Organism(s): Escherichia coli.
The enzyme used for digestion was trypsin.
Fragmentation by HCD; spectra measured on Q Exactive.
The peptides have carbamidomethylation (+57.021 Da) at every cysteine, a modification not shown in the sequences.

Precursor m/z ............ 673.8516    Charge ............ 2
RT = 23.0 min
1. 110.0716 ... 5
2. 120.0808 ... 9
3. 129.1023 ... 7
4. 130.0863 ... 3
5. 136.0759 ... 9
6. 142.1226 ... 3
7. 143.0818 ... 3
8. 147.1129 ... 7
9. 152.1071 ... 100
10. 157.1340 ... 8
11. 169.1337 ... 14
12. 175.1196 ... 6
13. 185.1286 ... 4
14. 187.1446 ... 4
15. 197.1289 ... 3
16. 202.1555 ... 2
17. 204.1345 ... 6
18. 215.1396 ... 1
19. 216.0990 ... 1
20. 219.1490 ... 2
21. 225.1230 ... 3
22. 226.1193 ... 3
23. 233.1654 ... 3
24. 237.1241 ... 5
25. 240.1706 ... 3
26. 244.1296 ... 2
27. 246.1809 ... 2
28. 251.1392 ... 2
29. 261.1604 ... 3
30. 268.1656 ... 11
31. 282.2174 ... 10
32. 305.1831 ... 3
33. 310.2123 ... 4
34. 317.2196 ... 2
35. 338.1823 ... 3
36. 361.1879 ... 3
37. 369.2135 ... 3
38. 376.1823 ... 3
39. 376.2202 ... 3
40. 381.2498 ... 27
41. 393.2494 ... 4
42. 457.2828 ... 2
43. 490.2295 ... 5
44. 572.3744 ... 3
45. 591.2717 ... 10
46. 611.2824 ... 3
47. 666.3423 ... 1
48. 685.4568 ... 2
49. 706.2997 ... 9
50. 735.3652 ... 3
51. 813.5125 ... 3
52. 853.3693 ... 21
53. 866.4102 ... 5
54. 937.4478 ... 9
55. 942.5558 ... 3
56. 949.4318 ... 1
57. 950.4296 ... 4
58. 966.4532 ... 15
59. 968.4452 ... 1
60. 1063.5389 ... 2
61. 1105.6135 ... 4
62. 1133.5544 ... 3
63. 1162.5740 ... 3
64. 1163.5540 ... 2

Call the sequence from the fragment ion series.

In neutral form, the 2+ precursor at m/z 673.8516 has a mass of 1345.689 Da.

y series from the C-terminal end, starting value H2O + H+ (19.018):
y1 147.1129: +128.0951 = K
y2 204.1345: +57.0216 = G
y4 376.1823: +172.0478 = a gap that may be D + G (this step gives no order)
y5 490.2295: +114.0472 = N
y6 591.2717: +101.0422 = T
y7 706.2997: +115.0280 = D
y8 853.3693: +147.0696 = F
y9 966.4532: +113.0839 = L/I
y? 1162.5740: +196.1208 = a gap that may be P + V (this step gives no order)
Gap from the last y ion to MH+: 184.12 = a gap that may be A + L/I (this step gives no order)

In the b series, reading runs from the N-terminus and begins at a proton (1.007):
b2 185.1286: +184.1213 = a gap that may be A + L/I (this step gives no order)
b? 381.2498: +196.1212 = a gap that may be P + V (this step gives no order)

Combined: [184.1213][196.1212]LFDTN[172.0478]GK. These steps give only the mass of each gap. L is written for L/I.

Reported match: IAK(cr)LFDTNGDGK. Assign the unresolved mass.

184.1213 Da is IA, whose residues add up to 184.121.
196.1212 Da is K(cr), whose residues add up to 196.121.
172.0478 Da is GD, whose residues add up to 172.048.
The whole peptide comes to 1345.688 Da, against 1345.689 measured.

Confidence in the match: 99%
Peak labels:
mz,ion
147.11,y(1)
204.13,y(2)
376.18,y(4)
490.23,y(5)
591.27,y(6)
706.30,y(7)
853.37,y(8)
966.45,y(9)
1162.57,y(10)
185.13,b(2)
381.25,b(3)
129.10,y(1)-H2O
130.09,y(1)-NH3
949.43,y(9)-NH3
157.13,a(2)
457.28,internal K(cr)LF
120.08,imm F